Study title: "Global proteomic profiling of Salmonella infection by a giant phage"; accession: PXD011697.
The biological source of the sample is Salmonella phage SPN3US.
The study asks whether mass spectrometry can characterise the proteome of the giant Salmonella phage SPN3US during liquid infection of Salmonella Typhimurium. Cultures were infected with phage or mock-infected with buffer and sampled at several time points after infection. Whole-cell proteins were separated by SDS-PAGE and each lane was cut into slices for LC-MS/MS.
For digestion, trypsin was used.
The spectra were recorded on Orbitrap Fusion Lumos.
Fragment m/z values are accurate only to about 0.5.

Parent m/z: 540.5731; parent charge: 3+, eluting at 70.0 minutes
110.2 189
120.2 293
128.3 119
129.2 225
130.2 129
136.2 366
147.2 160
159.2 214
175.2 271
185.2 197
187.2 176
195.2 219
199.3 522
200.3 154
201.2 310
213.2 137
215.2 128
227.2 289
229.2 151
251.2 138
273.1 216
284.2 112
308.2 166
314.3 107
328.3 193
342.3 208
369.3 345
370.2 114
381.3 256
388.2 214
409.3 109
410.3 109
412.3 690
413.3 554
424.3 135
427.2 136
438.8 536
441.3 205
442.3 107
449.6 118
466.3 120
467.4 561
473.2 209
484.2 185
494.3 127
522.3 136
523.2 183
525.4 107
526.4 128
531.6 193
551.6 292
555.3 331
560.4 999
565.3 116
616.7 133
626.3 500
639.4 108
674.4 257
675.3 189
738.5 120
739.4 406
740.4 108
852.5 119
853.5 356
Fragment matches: 110.2 -> imm H, 159.2 -> imm W, 175.2 -> y1, 185.2 -> y3^2+, 273.1 -> b2, 369.3 -> y3, 370.2 -> y3 iso1, 388.2 -> b3, 438.8 -> y8^2+, 441.3 -> b7^2+, 466.3 -> y4-H2O, 467.4 -> y9^2+, 473.2 -> a4, 484.2 -> y4, 555.3 -> y5, 560.4 -> y10^2+, 626.3 -> y6 or b11^2+, 674.4 -> y12^2+, 739.4 -> y7, 740.4 -> y7 iso1
Shortlist:
- C(pyrocam)EDIWGHLAADGHR (prob. 0.90)
Mods: cyclised carbamidomethylation on C1 | Error: +1.7 ppm | Intensity explained: 41% | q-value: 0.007 | Precursor neutral mass: 1618.697 Da